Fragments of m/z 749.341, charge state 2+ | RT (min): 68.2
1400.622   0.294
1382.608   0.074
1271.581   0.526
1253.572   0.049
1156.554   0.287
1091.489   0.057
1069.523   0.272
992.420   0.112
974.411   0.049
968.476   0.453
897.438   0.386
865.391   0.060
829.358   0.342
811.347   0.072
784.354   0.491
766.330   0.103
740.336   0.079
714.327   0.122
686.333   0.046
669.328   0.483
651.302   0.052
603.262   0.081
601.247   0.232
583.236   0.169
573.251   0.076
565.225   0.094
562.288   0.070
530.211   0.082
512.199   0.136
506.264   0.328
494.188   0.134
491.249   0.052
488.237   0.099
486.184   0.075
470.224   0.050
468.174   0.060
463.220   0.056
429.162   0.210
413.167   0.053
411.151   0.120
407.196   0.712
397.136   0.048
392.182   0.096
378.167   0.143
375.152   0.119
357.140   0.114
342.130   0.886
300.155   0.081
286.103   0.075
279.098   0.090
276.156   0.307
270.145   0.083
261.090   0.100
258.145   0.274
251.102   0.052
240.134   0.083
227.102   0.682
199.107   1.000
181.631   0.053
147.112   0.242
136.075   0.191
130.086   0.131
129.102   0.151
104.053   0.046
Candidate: PEDSTAIDYVMEK
How sure: secure
Could also be: -
Molecular formula: C64H100N14O25S
Matched intensity: 89%
Backbone bonds with an ion: 12 of 12
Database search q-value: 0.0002
Protein: Uridine/cytidine kinase UKL1, chloroplastic (UKL2, Q9LK34)
Location: 2-14
Peak identities:
1400.622   0.294 y12
1382.608   0.074 y12-H2O
1271.581   0.526 y11
1253.572   0.049 y11-H2O
1156.554   0.287 y10
1091.489   0.057 b10
1069.523   0.272 y9
992.420   0.112 b9
974.411   0.049 b9-H2O
968.476   0.453 y8
897.438   0.386 y7
865.391   0.060 none
829.358   0.342 b8
811.347   0.072 b8-H2O
784.354   0.491 y6
766.330   0.103 none
740.336   0.079 parent-H2O²⁺
714.327   0.122 b7
686.333   0.046 a7
669.328   0.483 y5
651.302   0.052 none
603.262   0.081 none
601.247   0.232 b6
583.236   0.169 b6-H2O
573.251   0.076 a6
565.225   0.094 none
562.288   0.070 none
530.211   0.082 b5
512.199   0.136 b5-H2O
506.264   0.328 y4
494.188   0.134 none
491.249   0.052 int IDYV
488.237   0.099 none
486.184   0.075 none
470.224   0.050 none
468.174   0.060 none
463.220   0.056 int AIDY
429.162   0.210 b4
413.167   0.053 none
411.151   0.120 b4-H2O
407.196   0.712 y3
397.136   0.048 none
392.182   0.096 int IDY
378.167   0.143 int DYV
375.152   0.119 int DSTA
357.140   0.114 none
342.130   0.886 b3
300.155   0.081 int AID
286.103   0.075 none
279.098   0.090 int DY
276.156   0.307 y2
270.145   0.083 none
261.090   0.100 int ME
258.145   0.274 y2-H2O
251.102   0.052 int DY-CO
240.134   0.083 none
227.102   0.682 b2
199.107   1.000 a2
181.631   0.053 none
147.112   0.242 y1
136.075   0.191 immonium Y
130.086   0.131 y1-NH3
129.102   0.151 y1-H2O
104.053   0.046 immonium M

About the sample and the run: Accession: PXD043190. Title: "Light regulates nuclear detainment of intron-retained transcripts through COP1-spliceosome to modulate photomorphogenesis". Sample from Arabidopsis thaliana. Conditions of this sample: genotype: DCS3 overexpression (HA tag); treatment: immunoprecipitation bait DCS3 (HA tag). Proteolysis: trypsin. How were the spectra acquired? On Orbitrap Fusion, using HCD.